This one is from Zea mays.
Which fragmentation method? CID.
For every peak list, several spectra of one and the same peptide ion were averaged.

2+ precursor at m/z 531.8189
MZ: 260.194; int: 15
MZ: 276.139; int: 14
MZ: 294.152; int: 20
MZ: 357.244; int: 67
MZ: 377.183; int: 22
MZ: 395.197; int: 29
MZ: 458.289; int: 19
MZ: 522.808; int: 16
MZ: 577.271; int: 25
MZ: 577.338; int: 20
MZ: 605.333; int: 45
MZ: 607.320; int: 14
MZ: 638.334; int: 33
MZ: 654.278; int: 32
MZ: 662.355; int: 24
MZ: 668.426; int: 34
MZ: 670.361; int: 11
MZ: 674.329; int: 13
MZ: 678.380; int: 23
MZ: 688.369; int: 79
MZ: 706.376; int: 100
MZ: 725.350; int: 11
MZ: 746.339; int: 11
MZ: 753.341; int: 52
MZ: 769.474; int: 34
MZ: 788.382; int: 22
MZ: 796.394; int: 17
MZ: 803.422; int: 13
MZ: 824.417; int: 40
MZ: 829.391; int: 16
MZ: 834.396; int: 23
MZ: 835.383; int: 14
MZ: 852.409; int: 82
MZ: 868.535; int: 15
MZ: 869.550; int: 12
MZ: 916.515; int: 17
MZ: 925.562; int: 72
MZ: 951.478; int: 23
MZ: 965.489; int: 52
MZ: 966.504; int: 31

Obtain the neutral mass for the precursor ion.
1061.623 Da, calculated as (m/z − 1.00728) × 2.

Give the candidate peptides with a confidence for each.
HGVTPLTPLK - 0.99

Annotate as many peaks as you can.
260.194 y2, 276.139 b3-H2O, 294.152 b3, 357.244 y3, 377.183 b4-H2O, 395.197 b4, 458.289 y4, 522.808 p-H2O++, 577.338 a6, 605.333 b6, 668.426 y6, 678.380 a7, 688.369 b7-H2O, 706.376 b7, 769.474 y7, 803.422 b8, 868.535 y8, 869.550 y8 isotope, 916.515 b9, 925.562 y9

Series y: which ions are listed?
y2, y3, y4, y6, y7, y8 and y9.

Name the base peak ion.
m/z 706.376: b7, the first 7 residues (HGVTPLT), charge 1+.